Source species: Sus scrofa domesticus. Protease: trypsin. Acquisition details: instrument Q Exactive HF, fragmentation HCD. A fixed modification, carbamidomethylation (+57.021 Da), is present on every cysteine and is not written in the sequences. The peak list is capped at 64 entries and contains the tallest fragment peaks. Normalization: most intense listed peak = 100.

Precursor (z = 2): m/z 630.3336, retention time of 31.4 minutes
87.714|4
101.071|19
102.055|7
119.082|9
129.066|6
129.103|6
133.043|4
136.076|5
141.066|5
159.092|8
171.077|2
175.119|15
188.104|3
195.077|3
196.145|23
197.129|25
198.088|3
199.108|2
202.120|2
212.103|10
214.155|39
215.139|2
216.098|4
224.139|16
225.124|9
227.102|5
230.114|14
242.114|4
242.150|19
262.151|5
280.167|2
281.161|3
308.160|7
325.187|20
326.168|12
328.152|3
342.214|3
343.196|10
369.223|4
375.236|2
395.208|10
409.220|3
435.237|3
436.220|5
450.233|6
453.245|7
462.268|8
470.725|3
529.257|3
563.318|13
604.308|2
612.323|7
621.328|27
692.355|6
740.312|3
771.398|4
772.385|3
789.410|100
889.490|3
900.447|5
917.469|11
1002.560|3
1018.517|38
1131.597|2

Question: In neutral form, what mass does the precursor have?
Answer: The expression (m/z − 1.00728) × 2 evaluates to 1258.653 Da.

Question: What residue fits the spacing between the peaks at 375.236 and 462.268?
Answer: The separation is 87.032, consistent with serine (S) at residue mass 87.032.

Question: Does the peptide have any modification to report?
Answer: No, there is none to report.

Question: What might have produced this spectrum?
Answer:
1. QLTQPETSLSR (confident)

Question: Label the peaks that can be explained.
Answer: 175.119 [y1], 262.151 [y2], 375.236 [y3], 462.268 [y4], 563.318 [y5], 692.355 [y6], 789.410 [y7], 395.208 [y7++], 917.469 [y8], 1018.517 [y9], 1131.597 [y10], 242.150 [b2], 343.196 [b3], 771.398 [y7-H2O], 772.385 [y7-NH3], 900.447 [y8-NH3], 450.233 [y8-H2O++], 224.139 [b2-H2O], 225.124 [b2-NH3], 325.187 [b3-H2O], 326.168 [b3-NH3], 453.245 [b4-H2O], 101.071 [a1], 214.155 [a2], 621.328 [parent-H2O++], 197.129 [internal LT-H2O], 199.108 [internal PE-CO], 202.120 [internal TQ-CO], 212.103 [internal TQ-H2O], 215.139 [internal LT], 227.102 [internal PE], 230.114 [internal TQ], 328.152 [internal PET], 102.055 [imm(E)]

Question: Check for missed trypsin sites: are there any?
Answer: No missed cleavages.

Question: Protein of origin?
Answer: Drebrin-like protein (A0A8D0QNV0), residues 290 to 300; number of other genes with the same peptide: 10.